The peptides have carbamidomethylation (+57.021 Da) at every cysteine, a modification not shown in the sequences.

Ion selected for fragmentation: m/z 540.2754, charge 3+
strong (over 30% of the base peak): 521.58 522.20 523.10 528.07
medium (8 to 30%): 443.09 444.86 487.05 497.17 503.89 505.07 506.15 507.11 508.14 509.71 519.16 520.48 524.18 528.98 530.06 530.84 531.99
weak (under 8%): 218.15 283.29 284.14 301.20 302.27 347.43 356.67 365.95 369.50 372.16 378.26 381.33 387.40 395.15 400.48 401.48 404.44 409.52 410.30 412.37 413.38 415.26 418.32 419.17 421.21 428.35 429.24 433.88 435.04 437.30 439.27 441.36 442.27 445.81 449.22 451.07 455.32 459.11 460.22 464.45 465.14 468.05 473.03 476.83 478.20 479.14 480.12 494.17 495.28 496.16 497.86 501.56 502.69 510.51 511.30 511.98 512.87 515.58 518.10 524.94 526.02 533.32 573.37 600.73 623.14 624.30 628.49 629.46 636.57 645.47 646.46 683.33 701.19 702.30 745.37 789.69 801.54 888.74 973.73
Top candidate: QVGSGVTTDQVQAEAK picked at isotope +1 (confidence 90%)
Bonds covered: 6 of 15
Observed mass: 1617.804 Da (M+1 peak)
Interpreted peaks: {"y2": 218.15, "b4": 372.16, "y4": 418.32, "b5": 429.24, "y8++": 444.86, "b10++ or y9-NH3++": 487.05, "b11-H2O++ or b6": 528.07, "b7": 629.46}

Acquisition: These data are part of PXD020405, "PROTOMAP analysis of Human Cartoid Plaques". The specimen is from Homo sapiens. Recorded for this sample: material: carotid atherosclerotic plaque tissue; clinical group: carotid atherosclerosis; method: SDS-PAGE in-gel tryptic digest, label-free LC-MS/MS; fraction: gel band 8. The peptides come from proteins digested with trypsin. Fragmentation type: CID. Fragment masses are of low resolution, good to about 0.5 m/z.